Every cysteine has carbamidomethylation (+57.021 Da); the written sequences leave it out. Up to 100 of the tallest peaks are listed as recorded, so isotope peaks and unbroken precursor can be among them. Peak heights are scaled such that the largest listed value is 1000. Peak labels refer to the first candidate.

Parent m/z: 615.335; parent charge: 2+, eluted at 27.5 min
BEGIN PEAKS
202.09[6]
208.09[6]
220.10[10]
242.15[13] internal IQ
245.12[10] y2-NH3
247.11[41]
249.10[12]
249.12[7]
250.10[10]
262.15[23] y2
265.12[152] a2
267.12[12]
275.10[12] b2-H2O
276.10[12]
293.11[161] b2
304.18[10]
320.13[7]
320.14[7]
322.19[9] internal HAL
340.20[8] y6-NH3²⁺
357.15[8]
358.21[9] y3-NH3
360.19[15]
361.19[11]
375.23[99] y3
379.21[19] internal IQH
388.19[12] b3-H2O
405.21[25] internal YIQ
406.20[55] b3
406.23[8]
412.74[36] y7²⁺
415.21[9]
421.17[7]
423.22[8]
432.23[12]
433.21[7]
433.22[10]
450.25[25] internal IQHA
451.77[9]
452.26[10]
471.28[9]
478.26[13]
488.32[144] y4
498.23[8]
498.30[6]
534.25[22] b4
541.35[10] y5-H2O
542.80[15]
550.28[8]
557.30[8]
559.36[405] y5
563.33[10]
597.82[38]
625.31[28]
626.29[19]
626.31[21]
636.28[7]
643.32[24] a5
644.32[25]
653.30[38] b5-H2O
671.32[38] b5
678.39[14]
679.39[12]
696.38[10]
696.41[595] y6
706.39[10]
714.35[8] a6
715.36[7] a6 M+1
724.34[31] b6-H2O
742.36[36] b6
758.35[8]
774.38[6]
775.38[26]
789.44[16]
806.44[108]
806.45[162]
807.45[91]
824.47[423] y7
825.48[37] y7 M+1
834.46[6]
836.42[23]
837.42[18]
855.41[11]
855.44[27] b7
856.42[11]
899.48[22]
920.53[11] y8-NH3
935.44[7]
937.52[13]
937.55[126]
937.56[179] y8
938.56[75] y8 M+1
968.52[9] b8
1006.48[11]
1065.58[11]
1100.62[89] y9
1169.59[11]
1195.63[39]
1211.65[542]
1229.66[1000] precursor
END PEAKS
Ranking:
* EYIQHALLSR | 0.99
Modifications: none; Formula: C55H88N16O16; Calculated mass: 1228.6564 Da; Share of listed intensity explained: 68%; Bond coverage: 8 of 9; Protein match: Sulfotransferase family protein (CCNA_01156, A0A0H3C5R1); Position in protein: 58-67

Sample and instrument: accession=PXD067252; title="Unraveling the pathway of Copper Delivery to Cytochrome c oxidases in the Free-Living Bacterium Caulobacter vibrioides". Species sampled: Caulobacter vibrioides NA1000. Conditions of this sample: strain: NA1000; material: whole cells. The proteins had been digested by trypsin. Measurements were performed with timsTOF Pro as the instrument.